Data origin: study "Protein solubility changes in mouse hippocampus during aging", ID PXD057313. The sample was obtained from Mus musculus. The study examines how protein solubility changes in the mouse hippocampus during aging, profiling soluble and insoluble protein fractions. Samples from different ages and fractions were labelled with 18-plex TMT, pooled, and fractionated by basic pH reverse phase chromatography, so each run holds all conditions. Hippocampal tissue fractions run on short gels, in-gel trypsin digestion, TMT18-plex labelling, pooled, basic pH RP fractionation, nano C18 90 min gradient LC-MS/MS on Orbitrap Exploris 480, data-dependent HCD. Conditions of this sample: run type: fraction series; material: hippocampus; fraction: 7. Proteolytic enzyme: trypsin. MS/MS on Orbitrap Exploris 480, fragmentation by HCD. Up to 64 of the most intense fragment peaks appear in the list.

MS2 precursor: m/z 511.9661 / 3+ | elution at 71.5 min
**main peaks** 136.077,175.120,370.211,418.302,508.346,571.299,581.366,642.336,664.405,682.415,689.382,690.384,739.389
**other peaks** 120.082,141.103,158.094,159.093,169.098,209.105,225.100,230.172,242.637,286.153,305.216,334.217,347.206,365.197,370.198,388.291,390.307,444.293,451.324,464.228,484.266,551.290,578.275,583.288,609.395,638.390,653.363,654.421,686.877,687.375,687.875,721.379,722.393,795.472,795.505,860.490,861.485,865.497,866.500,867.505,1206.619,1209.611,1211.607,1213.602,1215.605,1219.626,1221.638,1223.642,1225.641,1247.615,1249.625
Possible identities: {"(tmtpro)-LYTLPASHATR": "99%"}
Molecular formula: C63[13C]7H113N17[15N]2O19
Monoisotopic mass: 1532.8636 Da
Mass error: +8.4 ppm
Explained intensity: 58%
Bond coverage: 9 of 10
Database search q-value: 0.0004
Neutral mass: 1532.876 Da
Residues whose order the peaks leave open: A9-T10
Assignments: 136.077 [imm(Y)], 141.103 [int. PA-CO], 158.094 [y1-NH3], 169.098 [int. PA], 175.120 [y1], 209.105 [int. HA], 225.100 [int. SH], 242.637 [y4^2], 286.153 [y5^2], 305.216 [cleaved tag], 347.206 [y3], 370.198 [y7^2], 390.307 [a1], 418.302 [b1], 464.228 [int. PASHA], 484.266 [y4], 571.299 [y5], 581.366 [b2], 642.336 [y6], 654.421 [a3], 664.405 [b3-H2O], 682.415 [b3], 721.379 [y7-H2O], 739.389 [y7], 795.505 [b4]